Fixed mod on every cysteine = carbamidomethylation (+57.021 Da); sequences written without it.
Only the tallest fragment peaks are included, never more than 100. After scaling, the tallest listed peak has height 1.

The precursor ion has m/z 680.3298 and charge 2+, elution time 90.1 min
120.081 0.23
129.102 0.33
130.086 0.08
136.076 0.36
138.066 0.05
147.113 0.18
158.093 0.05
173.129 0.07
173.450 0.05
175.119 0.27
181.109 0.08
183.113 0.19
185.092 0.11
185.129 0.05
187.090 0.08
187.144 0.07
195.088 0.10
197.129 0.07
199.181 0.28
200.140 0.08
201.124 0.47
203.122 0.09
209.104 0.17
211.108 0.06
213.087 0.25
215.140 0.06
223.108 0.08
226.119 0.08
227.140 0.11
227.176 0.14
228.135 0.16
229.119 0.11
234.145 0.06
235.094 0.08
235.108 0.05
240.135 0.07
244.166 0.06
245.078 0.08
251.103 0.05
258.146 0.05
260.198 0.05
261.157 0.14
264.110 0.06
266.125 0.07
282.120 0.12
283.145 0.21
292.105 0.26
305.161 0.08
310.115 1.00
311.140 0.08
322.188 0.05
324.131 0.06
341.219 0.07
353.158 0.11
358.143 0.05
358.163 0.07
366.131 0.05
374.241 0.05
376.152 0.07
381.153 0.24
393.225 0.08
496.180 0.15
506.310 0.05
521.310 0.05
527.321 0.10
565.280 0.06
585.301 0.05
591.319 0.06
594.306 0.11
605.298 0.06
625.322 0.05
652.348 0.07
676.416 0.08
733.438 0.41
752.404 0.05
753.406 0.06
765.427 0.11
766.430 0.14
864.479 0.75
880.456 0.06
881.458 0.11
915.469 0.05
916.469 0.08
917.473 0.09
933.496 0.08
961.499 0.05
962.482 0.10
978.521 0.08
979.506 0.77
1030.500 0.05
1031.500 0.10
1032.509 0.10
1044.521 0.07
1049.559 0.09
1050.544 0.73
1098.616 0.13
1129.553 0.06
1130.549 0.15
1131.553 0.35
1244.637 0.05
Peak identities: imm(F) at 120.081 | y1-17 at 158.093 | y1 at 175.119 | int. HA-28 at 181.109 | int. LA at 185.129 | int. GH at 195.088 | int. IL-28 at 199.181 | int. HA at 209.104 | int. IL at 227.176 | int. GGI at 228.135 | int. GHA at 266.125 | a3 at 282.120 | b3-18 at 292.105 | y2-17 at 305.161 | b3 at 310.115 | y2 at 322.188 | int. HAN(deam) at 324.131 | int. GGIL at 341.219 | a4 at 353.158 | b4 at 381.153 | y3 at 393.225 | b5 at 496.180 | y4 at 506.310 | y11^2 at 594.306 | y6 at 676.416 | y7 at 733.438 | y8 at 864.479 | y9-17 at 962.482 | y9 at 979.506 | y10 at 1050.544
Interpretation: DGHAN(deam)MGGILAFR, probability 99%
Modifications: deamidation on N5; Chemical formula: C58H90N18O18S; Error: +3.6 ppm; Intensity explained: 49%; Cleavages seen: 10 of 12; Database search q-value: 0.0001; Protein match: Beta-eliminating lyase (tnaA, D5RF17); Position in protein: 321-333; Species: Fusobacterium nucleatum; Measured neutral mass: 1358.645 Da; Order taken from the database: D1-G2, G8-I9

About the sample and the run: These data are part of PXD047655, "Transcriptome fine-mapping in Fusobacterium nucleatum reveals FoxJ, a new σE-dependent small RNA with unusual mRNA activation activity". Species sampled: Fusobacterium nucleatum subsp. nucleatum ATCC 23726. The sample: strain: ATCC 23726; material: cells; genome: NZ_CP028109.1. Proteolysis was carried out with trypsin. Tandem mass spectra were obtained on Orbitrap Fusion by means of HCD fragmentation.